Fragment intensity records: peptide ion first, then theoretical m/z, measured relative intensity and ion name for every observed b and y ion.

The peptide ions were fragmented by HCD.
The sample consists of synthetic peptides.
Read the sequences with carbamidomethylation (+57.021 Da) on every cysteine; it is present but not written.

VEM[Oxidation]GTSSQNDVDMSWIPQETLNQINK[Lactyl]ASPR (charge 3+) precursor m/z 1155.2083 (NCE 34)
175.119 100 y1
229.118 11 b2
272.172 46 y2
359.204 29 y3
430.241 18 y4
630.357 16 y5
744.400 25 y6
834.439 20 y14 2+
857.484 24 y7
1099.585 42 y9
1212.670 11 y10
1313.717 21 y11
1442.760 10 y12
1667.871 56 y14

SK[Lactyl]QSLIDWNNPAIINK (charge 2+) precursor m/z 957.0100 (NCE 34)
147.113 30 y1
261.156 72 y2
288.155 100 b2
374.240 52 y3
416.214 51 b3
487.324 25 y4
503.246 20 b4
558.361 6 y5
616.330 11 b5
655.414 87 y6
729.414 7 b6
769.457 14 y7
883.500 16 y8
1069.579 26 y9
1184.606 48 y10
1297.690 30 y11
1410.774 10 y12
1497.806 19 y13
1625.865 6 y14

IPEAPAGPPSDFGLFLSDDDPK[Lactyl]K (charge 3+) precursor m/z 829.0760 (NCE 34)
147.113 31 y1
211.144 22 b2
340.187 13 b3
347.229 8 y2
411.224 18 b4
444.282 100 y3
559.309 9 y4
579.314 14 b6
636.335 27 b7
674.336 14 y5
733.388 5 b8
789.362 22 y6
876.395 76 y7
989.476 51 y18 2+
989.479 51 y8
1032.500 31 b11
1136.547 32 y9
1236.589 56 b13
1349.674 18 b14
1496.742 6 b15

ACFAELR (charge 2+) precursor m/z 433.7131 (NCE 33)
175.119 85 y1
232.075 21 b2
288.203 47 y2
379.143 2 b3
417.246 13 y3
488.283 50 y4
635.351 100 y5
795.382 7 y6

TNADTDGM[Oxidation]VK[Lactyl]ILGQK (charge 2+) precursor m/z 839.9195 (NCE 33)
147.113 17 y1
216.098 100 b2
275.171 6 y2
287.135 25 b3
332.193 71 y3
402.162 16 b4
445.277 78 y4
503.210 4 b5
531.305 1 y9 2+
558.361 45 y5
618.237 3 b6
639.342 1 y11 2+
675.258 2 b7
732.374 4 y13 2+
758.477 42 y6
822.293 2 b8
857.545 25 y7
921.362 3 b9
1004.581 6 y8
1061.602 25 y9
1121.478 3 b10
1176.629 20 y10
1277.677 16 y11
1392.704 16 y12
1463.741 10 y13

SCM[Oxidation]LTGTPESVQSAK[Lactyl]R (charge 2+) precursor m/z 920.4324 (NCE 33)
175.119 12 y1
375.235 5 y2
446.272 3 y3
533.304 9 y4
661.363 7 y5
666.259 4 b6
760.431 5 y6
847.463 13 y7
976.506 5 y8
1073.559 100 y9
1174.606 13 y10
1231.628 53 y11
1332.675 37 y12
1445.759 12 y13
1465.630 3 b14
1592.795 3 y14

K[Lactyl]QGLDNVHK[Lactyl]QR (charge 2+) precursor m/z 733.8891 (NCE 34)
175.119 16 y1
303.178 18 y2
329.182 25 b2
386.203 19 b3
427.236 1 y6 2+
484.749 2 y7 2+
499.287 3 b4
503.294 27 y3
541.291 1 y8 2+
569.802 12 y9 2+
614.314 3 b5
633.831 2 y10 2+
640.353 45 y4
728.357 1 b6
739.421 11 y5
827.426 4 b7
853.464 34 y6
964.485 8 b8
968.491 33 y7
1081.575 9 y8
1138.596 100 y9
1164.601 3 b9
1266.655 8 y10
1292.659 2 b10

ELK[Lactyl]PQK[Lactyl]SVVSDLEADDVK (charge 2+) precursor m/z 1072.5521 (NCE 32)
147.113 22 y1
246.181 21 y2
361.208 15 y3
443.250 85 b3
476.235 5 y4
496.233 7 y9 2+
547.272 21 y5
668.361 7 b5
676.315 11 y6
738.875 1 y13 2+
789.399 22 y7
851.431 100 y15 2+
868.477 9 b6
904.426 10 y8
951.489 19 y16 2+
955.509 11 b7
991.458 32 y9
1090.526 30 y10
1189.595 5 y11
1276.627 53 y12
1476.743 9 y13
1604.801 4 y14
1701.854 62 y15

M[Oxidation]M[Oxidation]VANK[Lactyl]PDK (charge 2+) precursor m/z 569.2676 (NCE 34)
147.113 22 y1
262.140 13 y2
295.078 45 b2
359.193 100 y3
394.146 12 b3
559.309 17 y4
673.352 20 y5
744.389 70 y6
843.457 58 y7
990.492 11 y8